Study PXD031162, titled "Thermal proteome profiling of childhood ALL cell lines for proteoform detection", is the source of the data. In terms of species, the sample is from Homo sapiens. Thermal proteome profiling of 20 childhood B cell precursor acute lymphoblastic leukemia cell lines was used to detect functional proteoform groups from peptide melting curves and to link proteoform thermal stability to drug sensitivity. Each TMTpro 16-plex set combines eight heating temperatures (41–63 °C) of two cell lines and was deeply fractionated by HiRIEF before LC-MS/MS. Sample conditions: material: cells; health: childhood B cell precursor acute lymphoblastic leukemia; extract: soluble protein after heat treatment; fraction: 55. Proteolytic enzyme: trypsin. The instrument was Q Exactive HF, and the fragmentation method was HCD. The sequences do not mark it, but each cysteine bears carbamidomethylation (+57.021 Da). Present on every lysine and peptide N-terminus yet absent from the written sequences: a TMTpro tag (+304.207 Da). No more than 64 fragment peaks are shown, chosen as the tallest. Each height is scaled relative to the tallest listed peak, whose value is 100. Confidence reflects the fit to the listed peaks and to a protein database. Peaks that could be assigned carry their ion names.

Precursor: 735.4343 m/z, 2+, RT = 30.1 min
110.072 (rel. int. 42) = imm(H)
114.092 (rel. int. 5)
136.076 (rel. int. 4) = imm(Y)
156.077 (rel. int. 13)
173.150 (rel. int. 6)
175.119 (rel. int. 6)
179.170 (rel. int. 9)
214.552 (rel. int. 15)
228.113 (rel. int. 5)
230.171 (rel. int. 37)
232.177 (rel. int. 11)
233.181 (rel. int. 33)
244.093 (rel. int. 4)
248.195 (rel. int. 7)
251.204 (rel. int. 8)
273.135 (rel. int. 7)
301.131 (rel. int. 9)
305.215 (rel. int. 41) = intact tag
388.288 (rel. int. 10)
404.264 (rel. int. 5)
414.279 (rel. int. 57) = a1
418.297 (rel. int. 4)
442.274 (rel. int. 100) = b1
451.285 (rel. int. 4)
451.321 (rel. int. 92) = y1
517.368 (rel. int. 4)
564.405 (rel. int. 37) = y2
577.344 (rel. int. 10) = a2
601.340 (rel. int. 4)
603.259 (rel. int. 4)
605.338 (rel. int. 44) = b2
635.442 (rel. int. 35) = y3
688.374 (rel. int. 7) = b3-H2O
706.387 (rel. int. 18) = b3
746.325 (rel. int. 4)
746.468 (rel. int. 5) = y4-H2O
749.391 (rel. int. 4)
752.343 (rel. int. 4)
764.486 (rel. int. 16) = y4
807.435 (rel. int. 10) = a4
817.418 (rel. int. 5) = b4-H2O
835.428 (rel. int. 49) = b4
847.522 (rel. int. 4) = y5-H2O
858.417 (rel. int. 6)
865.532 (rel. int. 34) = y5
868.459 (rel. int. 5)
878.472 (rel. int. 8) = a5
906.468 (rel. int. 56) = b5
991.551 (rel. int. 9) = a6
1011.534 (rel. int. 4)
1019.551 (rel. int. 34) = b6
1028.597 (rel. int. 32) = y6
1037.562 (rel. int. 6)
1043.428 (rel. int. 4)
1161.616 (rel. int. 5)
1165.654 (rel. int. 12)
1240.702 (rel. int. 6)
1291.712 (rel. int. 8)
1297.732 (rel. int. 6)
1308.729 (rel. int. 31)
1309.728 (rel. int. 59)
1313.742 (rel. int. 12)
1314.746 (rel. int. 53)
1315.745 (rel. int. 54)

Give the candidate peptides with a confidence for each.
1. HYTEAIK, 99%

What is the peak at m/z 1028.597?
The ion at m/z 1028.597 is y6, corresponding to the last 6 residues (YTEAIK), charge 1+.